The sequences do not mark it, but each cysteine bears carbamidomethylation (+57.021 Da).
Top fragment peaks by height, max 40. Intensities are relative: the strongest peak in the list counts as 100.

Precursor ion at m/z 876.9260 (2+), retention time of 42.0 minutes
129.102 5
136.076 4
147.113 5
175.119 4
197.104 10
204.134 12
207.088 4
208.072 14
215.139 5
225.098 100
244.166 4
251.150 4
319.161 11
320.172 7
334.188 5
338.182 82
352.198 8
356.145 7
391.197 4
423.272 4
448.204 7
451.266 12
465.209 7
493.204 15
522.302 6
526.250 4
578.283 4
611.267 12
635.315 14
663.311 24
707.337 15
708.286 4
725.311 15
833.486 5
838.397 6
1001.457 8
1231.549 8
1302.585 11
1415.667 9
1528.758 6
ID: SHLIATEYLNYEDGK
Posterior probability: 0.99
Other contenders: none found
Mods: none; Elemental formula: C78H117N19O27; Explained intensity: 72%; Neutral mass: 1751.837 Da
Assigned peaks:
y1-H2O 129.102
immonium Y 136.076
y1 147.113
a2 197.104
y2 204.134
b2-H2O 207.088
b2 225.098
int(HL) 251.150
y3 319.161
b3-H2O 320.172
b3 338.182
int(YLN) 391.197
a4 423.272
y4 448.204
b4 451.266
b5 522.302
y5 611.267
y6-NH3 708.286
y6 725.311
y7 838.397
y8 1001.457
y10 1231.549
y11 1302.585
y12 1415.667
y13 1528.758

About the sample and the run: The analysed material came from Homo sapiens. Sample conditions: clinical group: histologically normal; time: adult; material: monocytes; extract: basic reversed-phase peptide fractionation; method: basic reversed-phase fractionation, LTQ Orbitrap Elite; fraction: 08. Tandem mass spectra were obtained by HCD.